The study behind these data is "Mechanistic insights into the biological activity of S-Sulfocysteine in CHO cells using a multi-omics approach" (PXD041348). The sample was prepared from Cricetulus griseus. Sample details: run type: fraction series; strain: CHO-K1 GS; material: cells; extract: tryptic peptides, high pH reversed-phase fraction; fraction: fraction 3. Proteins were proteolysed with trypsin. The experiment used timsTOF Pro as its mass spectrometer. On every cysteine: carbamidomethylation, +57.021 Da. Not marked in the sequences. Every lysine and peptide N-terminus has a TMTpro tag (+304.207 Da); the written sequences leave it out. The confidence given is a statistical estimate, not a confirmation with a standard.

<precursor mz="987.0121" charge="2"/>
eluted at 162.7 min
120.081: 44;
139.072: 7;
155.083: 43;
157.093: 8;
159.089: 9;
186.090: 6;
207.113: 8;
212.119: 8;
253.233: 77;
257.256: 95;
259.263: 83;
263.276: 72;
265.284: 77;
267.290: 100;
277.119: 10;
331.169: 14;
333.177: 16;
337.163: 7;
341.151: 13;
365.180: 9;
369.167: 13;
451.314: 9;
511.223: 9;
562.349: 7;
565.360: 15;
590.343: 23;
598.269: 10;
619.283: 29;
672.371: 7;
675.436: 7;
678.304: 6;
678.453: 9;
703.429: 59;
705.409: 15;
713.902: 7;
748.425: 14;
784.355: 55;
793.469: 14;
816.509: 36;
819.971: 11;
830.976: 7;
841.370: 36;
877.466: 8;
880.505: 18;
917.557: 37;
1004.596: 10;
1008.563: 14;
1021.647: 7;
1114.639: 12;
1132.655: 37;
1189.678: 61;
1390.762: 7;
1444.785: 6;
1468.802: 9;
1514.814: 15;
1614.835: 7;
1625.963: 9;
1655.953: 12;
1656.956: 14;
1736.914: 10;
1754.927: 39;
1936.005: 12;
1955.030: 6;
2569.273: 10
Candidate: DGLILTSQGPGTSFEF
Probability correct: 0.99
Theoretical neutral mass: 1972.0114 Da
From protein: protein deglycase (Park7, G3IEU2)
Residues: 149-164
Residues the ladder does not order: D1-L3, P10-T12, S13-F16
Fragment assignments:
immonium F 120.081
y(2)-H2O 277.119
y(4)-H2O 511.223
a(3) 562.349
b(3) 590.343
a(4) 675.436
b(4) 703.429
y(7) 784.355
b(5) 816.509
y(8) 841.370
b(6) 917.557
b(7) 1004.596
b(8)-H2O 1114.639
b(8) 1132.655
b(9) 1189.678
b(12) 1444.785
b(13)-NH3 1514.814